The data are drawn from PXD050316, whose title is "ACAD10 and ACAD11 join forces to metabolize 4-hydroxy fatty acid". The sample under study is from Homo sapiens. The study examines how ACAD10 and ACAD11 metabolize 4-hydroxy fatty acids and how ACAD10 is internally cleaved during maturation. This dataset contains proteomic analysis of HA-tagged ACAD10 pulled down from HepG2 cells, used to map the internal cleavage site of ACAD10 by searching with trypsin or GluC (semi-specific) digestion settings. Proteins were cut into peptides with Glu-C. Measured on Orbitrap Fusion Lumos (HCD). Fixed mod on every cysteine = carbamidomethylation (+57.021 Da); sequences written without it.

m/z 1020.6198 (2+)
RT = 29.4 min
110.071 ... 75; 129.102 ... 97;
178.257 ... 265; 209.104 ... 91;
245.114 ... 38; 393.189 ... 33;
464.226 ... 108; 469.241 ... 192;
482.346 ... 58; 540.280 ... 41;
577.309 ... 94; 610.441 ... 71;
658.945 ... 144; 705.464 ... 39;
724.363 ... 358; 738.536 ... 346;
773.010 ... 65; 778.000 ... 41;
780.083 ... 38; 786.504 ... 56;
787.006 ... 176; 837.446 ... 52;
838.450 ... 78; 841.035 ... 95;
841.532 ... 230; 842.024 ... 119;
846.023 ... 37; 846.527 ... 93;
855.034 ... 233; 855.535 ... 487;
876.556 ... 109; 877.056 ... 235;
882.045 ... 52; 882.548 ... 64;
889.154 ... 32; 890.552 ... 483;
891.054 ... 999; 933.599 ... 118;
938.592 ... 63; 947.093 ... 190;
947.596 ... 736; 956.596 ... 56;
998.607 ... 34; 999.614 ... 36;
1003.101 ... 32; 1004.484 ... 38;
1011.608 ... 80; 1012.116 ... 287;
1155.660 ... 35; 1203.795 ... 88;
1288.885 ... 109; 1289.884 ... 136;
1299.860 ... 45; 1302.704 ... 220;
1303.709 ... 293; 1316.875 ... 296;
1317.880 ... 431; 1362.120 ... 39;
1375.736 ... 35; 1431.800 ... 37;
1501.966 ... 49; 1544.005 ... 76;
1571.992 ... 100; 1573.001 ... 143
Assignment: LVLRKKPPGTLLPSAHAIE (99%)
Modified residues: none
Monoisotopic mass: 2039.2255 Da
Mass error: -0.2 ppm
Backbone bonds with an ion: 10 of 18
Organism: Homo sapiens
Order not fixed by the main ion series: L1-R4, P7-L11, P13-S14
Assigned peaks: imm. H (110.071); internal-PSAH (393.189); internal-PSAHA (464.226); y4 (469.241); b4 (482.346); y5 (540.280); internal-PSAHAI (577.309); b5 (610.441); b12 2+ (658.945); y7 (724.363); b6 (738.536); b15 2+ (786.504); y8 (837.446); b16-H2O 2+ (846.023); b16-NH3 2+ (846.527); b16 2+ (855.034); b17-NH3 2+ (882.045); b17-NH3 2+ M+1 (882.548); b17 2+ (890.552); b17 2+ M+1 (891.054); b18 2+ (947.093); precursor-H2O 2+ (1011.608); precursor-NH3 2+ (1012.116); b11 (1203.795); a12 (1288.885); a12 M+1 (1289.884); b12-NH3 (1299.860); y13 (1302.704); y13 M+1 (1303.709); b12 (1316.875); b12 M+1 (1317.880); a15 (1544.005); b15 (1571.992); b15 M+1 (1573.001)